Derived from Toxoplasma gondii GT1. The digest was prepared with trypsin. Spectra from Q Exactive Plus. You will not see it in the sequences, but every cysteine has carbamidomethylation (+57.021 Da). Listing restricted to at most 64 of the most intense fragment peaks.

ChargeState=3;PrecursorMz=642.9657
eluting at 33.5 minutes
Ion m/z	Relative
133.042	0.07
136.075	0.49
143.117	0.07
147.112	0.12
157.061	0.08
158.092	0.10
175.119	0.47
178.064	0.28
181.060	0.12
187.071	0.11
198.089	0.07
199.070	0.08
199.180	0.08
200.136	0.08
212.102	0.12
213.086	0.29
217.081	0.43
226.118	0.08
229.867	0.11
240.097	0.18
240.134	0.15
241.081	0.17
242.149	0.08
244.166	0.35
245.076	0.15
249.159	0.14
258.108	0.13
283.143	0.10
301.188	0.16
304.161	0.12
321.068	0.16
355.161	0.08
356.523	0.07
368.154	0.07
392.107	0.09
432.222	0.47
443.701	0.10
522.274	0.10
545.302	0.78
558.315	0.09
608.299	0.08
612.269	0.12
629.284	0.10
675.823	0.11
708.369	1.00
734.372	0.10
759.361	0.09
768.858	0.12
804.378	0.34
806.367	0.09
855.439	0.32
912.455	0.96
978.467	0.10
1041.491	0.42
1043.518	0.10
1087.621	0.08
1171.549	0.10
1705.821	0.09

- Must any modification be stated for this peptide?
  Modifications to report: none.

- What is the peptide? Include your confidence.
  DEKQQQEEGFYLQER
Certainty: confident, 99%
Other candidates: none

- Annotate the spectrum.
    136.075 imm. Y
  158.092 y1-NH3
  175.119 y1
  187.071 internal-EG
  217.081 a2
  240.097 internal-QE-H2O
  242.149 internal-LQ
  245.076 b2
  258.108 internal-QE
  304.161 y2
  355.161 b3-H2O
  432.222 y3
  443.701 b7 2+
  545.302 y4
  612.269 b5-NH3
  629.284 b5
  708.369 y5
  768.858 y12-H2O 2+
  855.439 y6
  912.455 y7
  1041.491 y8

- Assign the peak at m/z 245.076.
  What appears at m/z 245.076 is b2, namely the first 2 residues (DE), charge 1+.